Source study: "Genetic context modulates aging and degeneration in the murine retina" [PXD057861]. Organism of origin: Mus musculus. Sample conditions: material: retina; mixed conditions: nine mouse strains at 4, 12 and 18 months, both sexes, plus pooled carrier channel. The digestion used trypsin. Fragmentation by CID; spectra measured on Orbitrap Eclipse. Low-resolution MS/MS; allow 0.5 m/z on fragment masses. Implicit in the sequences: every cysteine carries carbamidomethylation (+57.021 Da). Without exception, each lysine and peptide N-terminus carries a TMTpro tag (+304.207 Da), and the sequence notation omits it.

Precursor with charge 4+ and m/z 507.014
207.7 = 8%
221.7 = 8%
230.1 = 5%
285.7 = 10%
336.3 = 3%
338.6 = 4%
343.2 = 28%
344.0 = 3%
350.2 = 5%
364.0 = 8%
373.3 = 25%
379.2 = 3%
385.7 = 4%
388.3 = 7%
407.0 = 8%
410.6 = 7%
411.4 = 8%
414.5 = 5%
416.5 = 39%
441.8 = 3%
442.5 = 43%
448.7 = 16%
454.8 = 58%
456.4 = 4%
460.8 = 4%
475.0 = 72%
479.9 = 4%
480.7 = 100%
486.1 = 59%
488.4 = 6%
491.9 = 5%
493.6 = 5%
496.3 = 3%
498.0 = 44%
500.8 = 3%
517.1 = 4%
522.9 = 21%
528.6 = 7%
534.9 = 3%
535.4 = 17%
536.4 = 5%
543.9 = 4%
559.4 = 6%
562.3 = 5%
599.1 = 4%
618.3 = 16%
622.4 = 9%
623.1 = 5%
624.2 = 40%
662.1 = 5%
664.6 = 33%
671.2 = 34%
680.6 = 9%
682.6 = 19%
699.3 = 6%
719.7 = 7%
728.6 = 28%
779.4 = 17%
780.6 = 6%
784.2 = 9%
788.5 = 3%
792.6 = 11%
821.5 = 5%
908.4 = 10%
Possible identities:
#1 HQDKEDESCLR (confidence 99%)
Mods: only the fixed ones; Intensity explained: 47%; Backbone bonds with an ion: 7 of 10; Species: Mus musculus; Neutral mass: 2024.027 Da; Stretches of unproven order: S8-R11
Explained peaks: {"221.7": "b1^2+", "414.5": "a1", "416.5": "b5^3+", "442.5": "b1", "454.8": "y7^2+", "486.1": "y9^3+", "498.0": "b7^3+", "535.4": "y4", "536.4": "y4 isotope", "624.2": "b5^2+", "664.6": "y5", "671.2": "y8^2+", "728.6": "y9^2+", "779.4": "y6", "792.6": "y10^2+", "908.4": "y7"}